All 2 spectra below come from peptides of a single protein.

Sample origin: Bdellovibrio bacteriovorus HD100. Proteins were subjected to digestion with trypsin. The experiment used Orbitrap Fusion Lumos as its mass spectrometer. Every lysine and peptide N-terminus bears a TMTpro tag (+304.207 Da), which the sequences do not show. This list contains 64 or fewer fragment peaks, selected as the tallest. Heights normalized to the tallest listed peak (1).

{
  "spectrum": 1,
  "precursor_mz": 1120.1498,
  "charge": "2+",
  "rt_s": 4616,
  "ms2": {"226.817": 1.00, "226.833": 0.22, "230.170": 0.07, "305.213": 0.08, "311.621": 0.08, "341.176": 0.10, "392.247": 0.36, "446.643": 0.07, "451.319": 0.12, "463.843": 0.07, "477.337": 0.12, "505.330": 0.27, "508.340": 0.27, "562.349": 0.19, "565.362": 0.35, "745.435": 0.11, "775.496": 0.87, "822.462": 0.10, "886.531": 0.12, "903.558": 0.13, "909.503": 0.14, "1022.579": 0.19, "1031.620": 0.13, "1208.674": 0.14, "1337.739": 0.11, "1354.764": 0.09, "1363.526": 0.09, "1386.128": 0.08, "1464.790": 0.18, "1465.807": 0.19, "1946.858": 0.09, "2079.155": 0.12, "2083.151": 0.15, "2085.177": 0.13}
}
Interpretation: SIGPYSLVSQQPLGGK
How sure: 99%
Competing matches: none in contention
Fragment annotation: y1 at 451.319, y2 at 508.340, y3 at 565.362, y5 at 775.496, y6 at 903.558, y7 at 1031.620, b1 at 392.247, b2 at 505.330, b3 at 562.349, b5 at 822.462, b6 at 909.503, b7 at 1022.579, b9 at 1208.674, b11 at 1464.790, y6-NH3 at 886.531, a2 at 477.337, tag ion at 305.213

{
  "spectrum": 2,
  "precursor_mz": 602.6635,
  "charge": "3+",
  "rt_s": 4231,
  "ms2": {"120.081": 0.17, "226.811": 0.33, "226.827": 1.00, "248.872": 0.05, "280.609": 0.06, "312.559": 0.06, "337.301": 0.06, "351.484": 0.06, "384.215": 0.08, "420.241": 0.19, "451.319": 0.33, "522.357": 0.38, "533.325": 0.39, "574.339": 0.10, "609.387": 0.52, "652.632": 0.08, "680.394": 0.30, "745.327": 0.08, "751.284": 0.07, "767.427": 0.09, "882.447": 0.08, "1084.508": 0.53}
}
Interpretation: DIFSDSDISAK
How sure: 99%
Competing matches: none in contention
Fragment annotation: y1 at 451.319, y2 at 522.357, y3 at 609.387, b1 at 420.241, b2 at 533.325, b3 at 680.394, b4 at 767.427, b5 at 882.447, b7 at 1084.508, imm. F at 120.081

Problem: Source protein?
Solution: DNA-directed RNA polymerase subunit beta (rpoB, Q6MJ09).

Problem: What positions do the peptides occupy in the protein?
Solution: DIFSDSDISAK (1187-1197), SIGPYSLVSQQPLGGK (1284-1299).

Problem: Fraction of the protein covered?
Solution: Coverage 2% (27/1412 residues).